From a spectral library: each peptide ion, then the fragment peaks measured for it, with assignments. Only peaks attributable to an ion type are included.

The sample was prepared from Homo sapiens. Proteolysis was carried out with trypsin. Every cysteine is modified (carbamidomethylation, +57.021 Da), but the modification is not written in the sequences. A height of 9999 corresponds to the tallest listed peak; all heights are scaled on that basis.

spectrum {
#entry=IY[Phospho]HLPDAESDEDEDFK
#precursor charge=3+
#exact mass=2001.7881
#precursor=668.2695
{284.1262, 357} internal PDA
{294.1823, 404} y2
{410.1718, 477} b6 2+
{445.6992, 928} b7 2+
{492.6924, 512} y8 2+
{494.1761, 616} b3
{510.2135, 2629} b8 2+
{538.2502, 1384} y4
{544.7286, 867} b9-H2O 2+
{553.7292, 1119} b9 2+
{557.2141, 581} y9 2+
{602.2396, 345} b10-H2O 2+
{607.2637, 1894} b4
{611.2452, 338} b10 2+
{653.2728, 640} y5
{782.3185, 1640} y6
{819.3457, 961} b6
{846.3027, 376} b14-H2O 2+
{890.3746, 374} b7
{897.3484, 2009} y7
{984.3788, 1716} y8
{991.4266, 1307} a8
{1019.4229, 701} b8
{1106.4448, 468} b9
{1113.4141, 395} y9
{2002.7998, 9999} parent
}
Confidence: near certain

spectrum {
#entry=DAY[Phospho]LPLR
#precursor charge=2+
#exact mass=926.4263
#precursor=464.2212
{315.0767, 646} internal AY[Phospho]
{368.2277, 652} y3-NH3
{385.2597, 4350} y3
{430.1022, 1143} b3
{454.1714, 993} internal Y[Phospho]LP
{498.3415, 6816} y4
{741.3690, 9999} y5
{812.4089, 279} y6
}
Confidence: very likely
Alternatives: GEY[Phospho]LPLR, long shot